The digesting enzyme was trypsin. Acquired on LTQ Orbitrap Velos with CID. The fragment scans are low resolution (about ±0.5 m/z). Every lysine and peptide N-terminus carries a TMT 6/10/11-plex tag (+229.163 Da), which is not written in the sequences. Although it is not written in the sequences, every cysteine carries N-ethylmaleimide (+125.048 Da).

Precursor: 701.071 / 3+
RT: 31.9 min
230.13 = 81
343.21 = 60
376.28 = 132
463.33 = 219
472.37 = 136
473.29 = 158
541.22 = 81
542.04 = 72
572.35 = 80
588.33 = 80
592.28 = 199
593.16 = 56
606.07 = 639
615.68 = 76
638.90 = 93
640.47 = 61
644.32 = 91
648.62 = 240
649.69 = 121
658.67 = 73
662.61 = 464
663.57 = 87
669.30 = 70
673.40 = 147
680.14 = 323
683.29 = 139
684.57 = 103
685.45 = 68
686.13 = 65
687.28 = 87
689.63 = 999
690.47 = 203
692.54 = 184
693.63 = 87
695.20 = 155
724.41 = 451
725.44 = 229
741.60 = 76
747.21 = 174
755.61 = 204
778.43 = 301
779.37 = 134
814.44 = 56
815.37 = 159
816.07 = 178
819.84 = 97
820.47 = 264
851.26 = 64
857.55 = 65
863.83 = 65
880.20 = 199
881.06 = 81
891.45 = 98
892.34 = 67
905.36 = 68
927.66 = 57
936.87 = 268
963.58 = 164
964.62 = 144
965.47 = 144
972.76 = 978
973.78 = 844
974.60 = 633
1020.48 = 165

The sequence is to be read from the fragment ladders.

Taking the precursor at m/z 701.071 with its charge of 3+, we get a neutral mass of 2100.191 Da.

y ladder, read from the C-terminal end, beginning with water plus a proton (19.018):
y1 376.28: +357.26 = K(+229.16)
y2 463.33: +87.05 = S
y3 592.28: +128.95 = E
y4 778.43: +186.15 = W
y5 891.45: +113.02 = L/I
y6 1020.48: +129.03 = E
Going from the last y ion to the whole peptide (MH+): 1080.72 = an unresolved gap

b series (read from the N-terminus; start 1.007, a proton):
b1 343.21: +342.20 = L/I with the terminal +229.16
b2 472.37: +129.16 = E
b4 724.41: +252.04 = perhaps D + H (order unknown)

Given the precursor mass, the b ion at 724.41 and the y ion at 1020.48 break bonds that are 357.32 apart: K(+229.16)

The steps fix LE[252.04 Da]KELWESK, where a mass stands for residues that they leave open. L = Leu or Ile.

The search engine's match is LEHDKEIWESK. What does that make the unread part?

HD weighs 252.086, for the gap of 252.04.
Its calculated mass is 2100.182 Da, and the precursor gives 2100.191.

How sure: firm, 99%
Peak labels: b1+ 343.21 | y1+ 376.28 | y2+ 463.33 | b2+ 472.37 | y3+ 592.28 | y3+ M+1 593.16 | b6++ 606.07 | b7++ 662.61 | y7++ 689.63 | precursor-H2O+++ 695.20 | b4+ 724.41 | b4+ M+1 725.44 | b8++ 755.61 | y4+ 778.43 | y4+ M+1 779.37 | y9++ 815.37 | b9++ 819.84 | y10++ 880.20 | y5+ 891.45 | y5+ M+1 892.34 | y6+ 1020.48